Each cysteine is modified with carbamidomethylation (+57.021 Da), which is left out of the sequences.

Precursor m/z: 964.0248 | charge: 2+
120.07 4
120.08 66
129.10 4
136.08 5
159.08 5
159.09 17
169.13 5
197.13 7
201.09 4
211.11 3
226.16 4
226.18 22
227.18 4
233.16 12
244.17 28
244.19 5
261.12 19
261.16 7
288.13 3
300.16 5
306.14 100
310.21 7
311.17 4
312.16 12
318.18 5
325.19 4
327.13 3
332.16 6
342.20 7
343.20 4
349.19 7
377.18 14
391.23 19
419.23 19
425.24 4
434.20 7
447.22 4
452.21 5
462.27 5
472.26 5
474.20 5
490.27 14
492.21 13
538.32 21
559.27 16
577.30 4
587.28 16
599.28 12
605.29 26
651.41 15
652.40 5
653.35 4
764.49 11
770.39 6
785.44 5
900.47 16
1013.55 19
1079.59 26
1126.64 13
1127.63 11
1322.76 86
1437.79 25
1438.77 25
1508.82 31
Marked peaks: y2 +PK at 244.17 | y5 +EAD at 559.27 | y7 +LI at 785.44 | y8 +D at 900.47 | y9 +L at 1013.55 | y10 +I at 1126.64 | y12 +PV at 1322.76 | y13 +D at 1437.79 | y14 +A at 1508.82 | b2 +TG at 159.08 | b3 +F at 306.14 | b4 +I at 419.23 | b5 +A at 490.27 | b6 +D at 605.29 | y1-H2O at 129.10 | y2-H2O at 226.16 | b3-H2O at 288.13 | b5-H2O at 472.26 | b6-H2O at 587.28 | a4 at 391.23 | a5 at 462.27 | a6 at 577.30 | PV-CO internal at 169.13 | PV internal at 197.13 | EA internal at 201.09 | IL internal at 227.18 | FI-CO internal at 233.16 | FI internal at 261.16 | IAD internal at 300.16 | PVI internal at 310.21 | DPV internal at 312.16 | GFI internal at 318.18 | ILD internal at 342.20 | DPVI internal at 425.24 | FIAD internal at 447.22 | PVILD internal at 538.32 | PVILDL internal at 651.41 | imm(F) at 120.08
Likeliest peptide: TGFIADPVILDLIEADPK
How sure: very strong
Molecular formula: C89H143N19O28; Precursor error: +0.0 ppm; Intensity explained: 73%; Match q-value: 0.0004; Neutral mass: 1926.035 Da; Order not fixed by the main ion series: T1-G2, P7-V8, E14-D16, P17-K18

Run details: Proteolysis: trypsin. The instrument was Q Exactive, and the fragmentation method was HCD.